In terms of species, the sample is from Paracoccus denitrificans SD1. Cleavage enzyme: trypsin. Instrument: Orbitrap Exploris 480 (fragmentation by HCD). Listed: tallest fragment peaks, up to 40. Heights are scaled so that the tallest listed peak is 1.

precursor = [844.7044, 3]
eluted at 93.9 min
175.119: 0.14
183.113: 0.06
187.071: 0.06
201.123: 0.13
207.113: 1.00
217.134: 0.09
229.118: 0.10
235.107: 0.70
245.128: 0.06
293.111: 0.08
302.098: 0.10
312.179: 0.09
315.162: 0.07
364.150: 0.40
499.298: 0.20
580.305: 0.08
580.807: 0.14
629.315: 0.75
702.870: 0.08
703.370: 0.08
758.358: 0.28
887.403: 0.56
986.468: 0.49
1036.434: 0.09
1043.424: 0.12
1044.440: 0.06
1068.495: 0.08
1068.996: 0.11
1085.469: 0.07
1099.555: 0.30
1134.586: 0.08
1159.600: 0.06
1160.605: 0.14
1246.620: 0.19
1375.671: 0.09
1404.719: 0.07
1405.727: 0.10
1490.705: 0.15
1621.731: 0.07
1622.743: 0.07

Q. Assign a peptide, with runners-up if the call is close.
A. AYEVGEDFMDEFLVEEPGYHR - 99%

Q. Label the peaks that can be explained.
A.
175.119 → y1
187.071 → int. GE
201.123 → int. EV-CO
207.113 → a2
229.118 → int. EV
235.107 → b2
293.111 → int. YE
302.098 → int. GED
312.179 → y2
315.162 → y5²⁺
364.150 → b3
629.315 → y5
758.358 → y6
887.403 → y7
986.468 → y8
1099.555 → y9
1246.620 → y10
1375.671 → y11
1490.705 → y12
1621.731 → y13
1622.743 → y13 13C

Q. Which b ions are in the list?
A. b2 and b3.